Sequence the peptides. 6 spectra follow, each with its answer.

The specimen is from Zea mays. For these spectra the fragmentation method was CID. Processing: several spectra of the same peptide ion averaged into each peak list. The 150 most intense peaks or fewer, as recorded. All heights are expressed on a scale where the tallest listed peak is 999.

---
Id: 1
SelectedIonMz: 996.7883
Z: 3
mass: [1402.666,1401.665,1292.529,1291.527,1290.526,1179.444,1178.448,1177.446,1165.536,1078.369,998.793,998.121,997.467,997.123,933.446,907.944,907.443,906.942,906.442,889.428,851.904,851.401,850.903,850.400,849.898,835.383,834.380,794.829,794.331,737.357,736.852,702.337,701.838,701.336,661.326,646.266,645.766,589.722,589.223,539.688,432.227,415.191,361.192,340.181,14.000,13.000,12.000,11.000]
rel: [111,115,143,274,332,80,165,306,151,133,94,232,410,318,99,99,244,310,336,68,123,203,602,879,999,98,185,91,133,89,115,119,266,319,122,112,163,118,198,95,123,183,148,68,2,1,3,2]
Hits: {"NNC(+57.02)NPYEDAVLPEAPEELVC(+57.02)ELAWR": 0.90}
Modified residues: carbamidomethylation on C3 and carbamidomethylation on C20 | Intensity explained: 73%
Identified fragments:
- internal LPE, 340.181
- y2, 361.192
- y3, 432.227
- y11++, 701.336
- y11++ 13C, 701.838
- y11++ 13C2, 702.337
- y12++, 736.852
- y12++ 13C, 737.357
- y6, 834.380
- y6 13C, 835.383
- y14++, 849.898
- y14++ 13C, 850.400
- y14++ 13C2, 850.903
- y14++ 13C3, 851.401
- y15++, 906.442
- y15++ 13C, 906.942
- y15++ 13C2, 907.443
- y15++ 13C3, 907.944
- y7, 933.446
- b9, 1078.369
- b10, 1177.446
- b10 13C, 1178.448
- b10 13C2, 1179.444
- b11, 1290.526
- b11 13C, 1291.527
- b11 13C2, 1292.529
- y11, 1401.665
- y11 13C, 1402.666

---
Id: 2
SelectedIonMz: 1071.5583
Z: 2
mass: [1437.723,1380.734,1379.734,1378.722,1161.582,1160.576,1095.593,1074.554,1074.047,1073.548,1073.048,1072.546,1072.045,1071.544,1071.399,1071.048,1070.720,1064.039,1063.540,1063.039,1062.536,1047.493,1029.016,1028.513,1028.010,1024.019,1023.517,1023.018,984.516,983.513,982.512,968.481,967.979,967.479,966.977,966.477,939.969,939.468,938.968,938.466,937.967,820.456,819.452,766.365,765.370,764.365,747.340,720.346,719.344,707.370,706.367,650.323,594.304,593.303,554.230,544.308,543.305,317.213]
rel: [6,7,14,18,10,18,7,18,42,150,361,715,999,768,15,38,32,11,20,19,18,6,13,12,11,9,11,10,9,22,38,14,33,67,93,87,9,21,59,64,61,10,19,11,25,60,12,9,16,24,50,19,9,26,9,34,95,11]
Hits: {"PIGPPMGNPWIYLYPEGLK": 0.99}
Modified residues: none | Intensity explained: 91%
Identified fragments:
- y3, 317.213
- y5, 543.305
- y5 13C, 544.308
- b6, 593.303
- b6 13C, 594.304
- b7, 650.323
- y6, 706.367
- y6 13C, 707.370
- b8-NH3, 747.340
- b8, 764.365
- b8 13C, 765.370
- b8 13C2, 766.365
- y7, 819.452
- y7 13C, 820.456
- y16++, 937.967
- y16++ 13C, 938.466
- y16++ 13C2, 938.968
- y16++ 13C3, 939.468
- y17++, 966.477
- y17++ 13C, 966.977
- y17++ 13C2, 967.479
- y17++ 13C3, 967.979
- y8, 982.512
- y8 13C, 983.513
- y8 13C2, 984.516
- y18++, 1023.018
- y18++ 13C, 1023.517
- y18++ 13C2, 1024.019
- b10, 1047.493
- precursor-H2O++, 1062.536
- precursor-H2O++ 13C, 1063.039
- precursor-H2O++ 13C2, 1063.540
- precursor-H2O++ 13C3, 1064.039
- precursor++, 1071.544
- precursor++ 13C, 1072.045
- precursor++ 13C2, 1072.546
- precursor++ 13C3, 1073.048
- y9, 1095.593
- b11, 1160.576
- b11 13C, 1161.582
- y11, 1378.722
- y11 13C, 1379.734
- y11 13C2, 1380.734

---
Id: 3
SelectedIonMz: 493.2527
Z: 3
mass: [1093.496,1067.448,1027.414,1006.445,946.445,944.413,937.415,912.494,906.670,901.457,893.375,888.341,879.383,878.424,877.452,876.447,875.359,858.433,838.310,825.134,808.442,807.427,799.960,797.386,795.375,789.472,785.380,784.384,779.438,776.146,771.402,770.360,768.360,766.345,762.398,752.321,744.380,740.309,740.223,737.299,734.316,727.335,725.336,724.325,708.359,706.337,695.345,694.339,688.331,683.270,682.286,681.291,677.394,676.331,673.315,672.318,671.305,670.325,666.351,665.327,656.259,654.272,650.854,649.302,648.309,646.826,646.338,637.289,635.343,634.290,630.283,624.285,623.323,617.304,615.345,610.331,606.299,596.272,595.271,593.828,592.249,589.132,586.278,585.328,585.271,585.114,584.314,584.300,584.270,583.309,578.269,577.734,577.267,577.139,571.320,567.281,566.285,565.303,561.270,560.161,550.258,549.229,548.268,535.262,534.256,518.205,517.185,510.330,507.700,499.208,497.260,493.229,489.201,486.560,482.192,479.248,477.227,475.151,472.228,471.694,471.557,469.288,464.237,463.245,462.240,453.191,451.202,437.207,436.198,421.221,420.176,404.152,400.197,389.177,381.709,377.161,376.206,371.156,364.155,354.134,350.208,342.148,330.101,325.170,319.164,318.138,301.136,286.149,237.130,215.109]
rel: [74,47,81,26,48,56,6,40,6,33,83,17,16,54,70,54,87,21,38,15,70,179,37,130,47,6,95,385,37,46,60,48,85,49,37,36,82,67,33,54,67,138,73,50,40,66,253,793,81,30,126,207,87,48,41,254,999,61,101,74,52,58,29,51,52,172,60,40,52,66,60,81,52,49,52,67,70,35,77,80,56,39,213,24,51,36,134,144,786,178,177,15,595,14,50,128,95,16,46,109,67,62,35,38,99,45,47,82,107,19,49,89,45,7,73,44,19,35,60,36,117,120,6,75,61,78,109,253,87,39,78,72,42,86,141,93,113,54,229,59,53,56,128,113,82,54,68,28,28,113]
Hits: {"LVHTDQLSFFDR": 0.99}
Modified residues: none | Intensity explained: 37%
Identified fragments:
- b3, 350.208
- internal HTD, 354.134
- y3-NH3, 420.176
- y3, 437.207
- internal HTDQ, 482.192
- b5-H2O, 548.268
- b5, 566.285
- y4, 584.270
- b10-NH3++, 586.278
- y10-H2O++, 624.285
- y5-NH3, 654.272
- a6, 666.351
- y5, 671.305
- y5 13C, 672.318
- y5 13C2, 673.315
- b6-H2O, 676.331
- b6, 694.339
- b6 13C, 695.345
- a7, 779.438
- y6, 784.384
- y6 13C, 785.380
- b7, 807.427
- b7 13C, 808.442
- b8-H2O, 876.447

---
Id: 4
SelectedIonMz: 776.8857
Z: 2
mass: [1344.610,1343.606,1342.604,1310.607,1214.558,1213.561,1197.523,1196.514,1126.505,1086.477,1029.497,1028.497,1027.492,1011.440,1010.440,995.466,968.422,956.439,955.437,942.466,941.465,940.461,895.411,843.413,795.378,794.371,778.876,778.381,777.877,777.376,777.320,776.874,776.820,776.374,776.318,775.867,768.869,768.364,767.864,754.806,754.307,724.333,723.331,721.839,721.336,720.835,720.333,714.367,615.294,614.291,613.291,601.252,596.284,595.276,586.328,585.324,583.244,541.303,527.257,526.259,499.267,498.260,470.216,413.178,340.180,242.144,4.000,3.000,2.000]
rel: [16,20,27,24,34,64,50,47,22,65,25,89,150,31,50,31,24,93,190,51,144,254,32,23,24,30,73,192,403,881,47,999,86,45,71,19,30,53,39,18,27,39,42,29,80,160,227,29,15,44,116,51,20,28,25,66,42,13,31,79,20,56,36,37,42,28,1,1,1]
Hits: {"LPEWSPEEPLAER": 0.99}
Modified residues: none | Intensity explained: 78%
Identified fragments:
- b3, 340.180
- internal PEW, 413.178
- a4, 498.260
- a4 13C, 499.267
- b4, 526.259
- b4 13C, 527.257
- y5, 585.324
- y5 13C, 586.328
- b5-H2O, 595.276
- b5-H2O 13C, 596.284
- b5, 613.291
- b5 13C, 614.291
- b5 13C2, 615.294
- y6, 714.367
- y12++, 720.333
- y12++ 13C, 720.835
- y12++ 13C2, 721.336
- y12++ 13C3, 721.839
- precursor-H2O++, 767.864
- precursor-NH3++, 768.364
- precursor-NH3++ 13C, 768.869
- precursor++, 776.874
- precursor++ 13C, 777.376
- precursor++ 13C2, 777.877
- precursor++ 13C3, 778.381
- y7, 843.413
- y8, 940.461
- y8 13C, 941.465
- y8 13C2, 942.466
- b8, 968.422
- y9, 1027.492
- y9 13C, 1028.497
- y9 13C2, 1029.497
- y10, 1213.561
- y10 13C, 1214.558
- y11, 1342.604
- y11 13C, 1343.606
- y11 13C2, 1344.610

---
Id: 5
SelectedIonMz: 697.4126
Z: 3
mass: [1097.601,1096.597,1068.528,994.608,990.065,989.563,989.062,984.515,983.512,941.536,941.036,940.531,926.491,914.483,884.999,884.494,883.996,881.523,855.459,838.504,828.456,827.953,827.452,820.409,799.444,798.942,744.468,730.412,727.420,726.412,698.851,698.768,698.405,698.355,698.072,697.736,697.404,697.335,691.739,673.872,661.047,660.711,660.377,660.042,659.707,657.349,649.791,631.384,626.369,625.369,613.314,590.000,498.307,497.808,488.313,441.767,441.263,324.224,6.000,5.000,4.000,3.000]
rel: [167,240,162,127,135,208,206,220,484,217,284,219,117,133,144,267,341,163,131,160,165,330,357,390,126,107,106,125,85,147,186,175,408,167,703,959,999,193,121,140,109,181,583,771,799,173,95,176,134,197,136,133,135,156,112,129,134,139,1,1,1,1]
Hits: {"LPIIGHLHLIGAETHISIR": 0.99}
Modified residues: none | Intensity explained: 84%
Identified fragments:
- b3, 324.224
- b8++, 441.263
- b8++ 13C, 441.767
- y4, 488.313
- b9++, 497.808
- b9++ 13C, 498.307
- y5, 625.369
- y5 13C, 626.369
- b6, 631.384
- y18+++, 659.707
- y18+++ 13C, 660.042
- y18+++ 13C2, 660.377
- y18+++ 13C3, 660.711
- y12++, 673.872
- precursor+++, 697.404
- precursor+++ 13C, 697.736
- precursor+++ 13C2, 698.072
- precursor+++ 13C3, 698.405
- y6, 726.412
- y6 13C, 727.420
- y13++, 730.412
- b7, 744.468
- y14++, 798.942
- y14++ 13C, 799.444
- y15++, 827.452
- y15++ 13C, 827.953
- y15++ 13C2, 828.456
- y7, 855.459
- b8, 881.523
- y16++, 883.996
- y16++ 13C, 884.494
- y16++ 13C2, 884.999
- y8, 926.491
- y17++, 940.531
- y17++ 13C, 941.036
- y17++ 13C2, 941.536
- y9, 983.512
- y9 13C, 984.515
- y18++, 989.062
- y18++ 13C, 989.563
- y18++ 13C2, 990.065
- b9, 994.608
- y10, 1096.597
- y10 13C, 1097.601

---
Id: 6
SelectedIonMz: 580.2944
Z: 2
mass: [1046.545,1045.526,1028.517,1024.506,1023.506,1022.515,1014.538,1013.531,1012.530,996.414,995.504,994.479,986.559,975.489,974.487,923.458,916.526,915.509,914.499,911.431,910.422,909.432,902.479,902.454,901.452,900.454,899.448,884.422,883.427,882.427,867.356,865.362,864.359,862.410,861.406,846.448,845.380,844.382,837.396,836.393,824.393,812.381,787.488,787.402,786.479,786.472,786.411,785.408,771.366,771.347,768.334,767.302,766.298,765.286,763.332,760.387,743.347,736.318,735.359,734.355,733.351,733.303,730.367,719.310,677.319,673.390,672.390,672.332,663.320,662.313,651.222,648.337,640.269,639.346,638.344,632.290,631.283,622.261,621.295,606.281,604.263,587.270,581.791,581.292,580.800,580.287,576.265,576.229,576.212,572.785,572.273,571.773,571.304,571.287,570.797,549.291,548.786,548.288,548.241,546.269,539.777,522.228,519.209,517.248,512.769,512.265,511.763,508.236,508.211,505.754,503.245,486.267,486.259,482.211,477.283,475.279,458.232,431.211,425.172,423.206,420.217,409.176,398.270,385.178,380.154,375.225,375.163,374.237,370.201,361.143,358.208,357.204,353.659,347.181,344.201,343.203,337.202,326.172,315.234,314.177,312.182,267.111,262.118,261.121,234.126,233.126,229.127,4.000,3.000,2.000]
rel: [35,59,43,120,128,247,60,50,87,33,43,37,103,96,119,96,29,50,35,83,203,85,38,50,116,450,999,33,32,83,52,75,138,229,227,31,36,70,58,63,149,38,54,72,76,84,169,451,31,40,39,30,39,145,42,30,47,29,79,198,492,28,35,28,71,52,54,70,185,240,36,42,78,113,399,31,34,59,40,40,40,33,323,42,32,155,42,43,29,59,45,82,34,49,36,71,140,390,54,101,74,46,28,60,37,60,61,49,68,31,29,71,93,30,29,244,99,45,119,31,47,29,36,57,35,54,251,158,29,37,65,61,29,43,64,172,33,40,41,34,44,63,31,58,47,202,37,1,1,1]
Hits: {"M(+15.99)INFYTNLK": 0.99}
Modified residues: oxidation on M1 | Intensity explained: 41%
Identified fragments:
- a2, 233.126
- a2 13C, 234.126
- b2, 261.121
- y3-NH3, 357.204
- y3, 374.237
- b3, 375.163
- internal NFY, 425.172
- b4-CH4SO, 458.232
- y4, 475.279
- b4, 522.228
- precursor-CH4SO++, 548.288
- precursor-CH4SO++ 13C, 548.786
- precursor-CH4SO++ 13C2, 549.291
- precursor-H2O++, 571.287
- precursor-NH3++, 571.773
- precursor-NH3++ 13C, 572.273
- precursor++, 580.287
- b5-CH4SO, 621.295
- y5, 638.344
- y5 13C, 639.346
- b6-H2O, 768.334
- y6, 785.408
- y6 13C, 786.411
- y6 13C2, 787.402
- y7-NH3, 882.427
- y7-NH3 13C, 883.427
- y7-NH3 13C2, 884.422
- y7, 899.448
- y7 13C, 900.454
- y7 13C2, 901.452
- y7 13C3, 902.454
- y8-NH3, 995.504
- y8, 1012.530
- y8 13C, 1013.531
- y8 13C2, 1014.538